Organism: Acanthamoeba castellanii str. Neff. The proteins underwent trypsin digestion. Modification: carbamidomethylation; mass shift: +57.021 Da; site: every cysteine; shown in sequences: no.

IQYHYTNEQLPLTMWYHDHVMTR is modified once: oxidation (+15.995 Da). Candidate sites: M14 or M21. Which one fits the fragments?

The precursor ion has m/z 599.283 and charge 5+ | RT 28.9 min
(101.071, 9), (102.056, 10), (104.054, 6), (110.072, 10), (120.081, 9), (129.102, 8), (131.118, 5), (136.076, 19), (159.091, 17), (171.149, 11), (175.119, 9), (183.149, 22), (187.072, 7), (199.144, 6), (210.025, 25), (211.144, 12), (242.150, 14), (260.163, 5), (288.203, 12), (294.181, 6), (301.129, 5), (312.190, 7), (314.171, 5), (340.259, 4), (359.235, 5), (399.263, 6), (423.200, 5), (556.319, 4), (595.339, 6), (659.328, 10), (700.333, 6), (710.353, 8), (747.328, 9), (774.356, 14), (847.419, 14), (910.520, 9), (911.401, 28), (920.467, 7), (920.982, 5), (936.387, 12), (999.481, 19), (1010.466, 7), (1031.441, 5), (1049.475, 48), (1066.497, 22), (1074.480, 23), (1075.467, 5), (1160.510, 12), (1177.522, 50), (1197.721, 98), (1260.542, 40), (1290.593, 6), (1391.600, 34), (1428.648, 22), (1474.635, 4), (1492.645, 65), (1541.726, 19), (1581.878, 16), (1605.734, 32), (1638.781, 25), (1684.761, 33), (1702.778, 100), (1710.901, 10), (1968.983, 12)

It is M21, and not M14, that fits y7 at 911.401, y8 at 1074.480 and y9 at 1260.542. Assigned site M21: IQYHYTNEQLPLTMWYHDHVM[Oxidation]TR.

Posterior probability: 99%
Interpreted peaks:
| m/z | ion |
|---|---|
| 101.071 | immonium Q |
| 102.056 | immonium E |
| 104.054 | immonium M |
| 110.072 | immonium H |
| 136.076 | immonium Y |
| 159.091 | immonium W |
| 175.119 | y1 |
| 183.149 | int LP-CO |
| 211.144 | int LP |
| 242.150 | b2 |
| 294.181 | int PLT-H2O |
| 301.129 | int YH |
| 312.190 | int PLT |
| 423.200 | y3 |
| 659.328 | y5 |
| 710.353 | y6-CH4SO |
| 774.356 | y6 |
| 847.419 | y7-CH4SO |
| 911.401 | y7 |
| 1031.441 | b8-H2O |
| 1049.475 | b8 |
| 1074.480 | y8 |
| 1160.510 | b9-NH3 |
| 1177.522 | b9 |
| 1260.542 | y9 |
| 1290.593 | b10 |
| 1391.600 | y10 |
| 1428.648 | y11-CH4SO |
| 1474.635 | y11-H2O |
| 1492.645 | y11 |
| 1541.726 | y12-CH4SO |
| 1605.734 | y12 |
| 1638.781 | y13-CH4SO |
| 1684.761 | y13-H2O |
| 1702.778 | y13 |